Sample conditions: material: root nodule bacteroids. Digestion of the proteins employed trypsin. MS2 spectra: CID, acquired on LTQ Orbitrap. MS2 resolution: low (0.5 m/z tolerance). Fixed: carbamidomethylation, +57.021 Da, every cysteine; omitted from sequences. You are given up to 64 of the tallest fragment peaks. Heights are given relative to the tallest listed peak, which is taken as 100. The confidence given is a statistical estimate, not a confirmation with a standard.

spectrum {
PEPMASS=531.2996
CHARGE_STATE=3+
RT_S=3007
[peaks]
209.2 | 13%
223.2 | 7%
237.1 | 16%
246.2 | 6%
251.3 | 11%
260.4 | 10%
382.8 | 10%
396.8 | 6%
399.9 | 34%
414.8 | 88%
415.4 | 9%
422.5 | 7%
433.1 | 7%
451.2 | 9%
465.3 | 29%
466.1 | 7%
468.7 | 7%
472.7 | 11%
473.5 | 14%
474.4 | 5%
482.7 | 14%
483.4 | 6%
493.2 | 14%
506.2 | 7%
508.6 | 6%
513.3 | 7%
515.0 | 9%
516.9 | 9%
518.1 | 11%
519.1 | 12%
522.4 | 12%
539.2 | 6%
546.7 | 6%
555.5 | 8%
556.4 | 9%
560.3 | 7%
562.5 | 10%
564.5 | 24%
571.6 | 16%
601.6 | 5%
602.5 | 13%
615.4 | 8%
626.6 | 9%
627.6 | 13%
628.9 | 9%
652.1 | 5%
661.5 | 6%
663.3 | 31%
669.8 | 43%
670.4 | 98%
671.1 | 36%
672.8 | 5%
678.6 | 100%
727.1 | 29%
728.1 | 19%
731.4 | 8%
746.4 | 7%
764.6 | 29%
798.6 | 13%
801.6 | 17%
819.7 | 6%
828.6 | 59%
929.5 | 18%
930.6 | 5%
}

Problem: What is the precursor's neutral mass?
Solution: Using (m/z − 1.00728) × 3, the mass is 1590.877 Da.

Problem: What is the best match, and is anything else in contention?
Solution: HVVDIVTPEEVKAR (confidence 0.99)

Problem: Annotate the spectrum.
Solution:
| m/z | ion |
|---|---|
| 246.2 | y(2) |
| 473.5 | y(4) |
| 602.5 | y(5) |
| 731.4 | y(6) |
| 828.6 | y(7) |
| 414.8 | y(7)²⁺ |
| 929.5 | y(8) |
| 465.3 | y(8)²⁺ |
| 515.0 | y(9)²⁺ |
| 571.6 | y(10)²⁺ |
| 628.9 | y(11)²⁺ |
| 678.6 | y(12)²⁺ |
| 451.2 | b(4) |
| 564.5 | b(5) |
| 663.3 | b(6) |
| 764.6 | b(7) |
| 382.8 | b(7)²⁺ |
| 560.3 | b(10)²⁺ |
| 209.2 | a(2) |
| 237.1 | b(2) or y(4)²⁺ |
| 474.4 | y(4)+i |
| 930.6 | y(8)+i |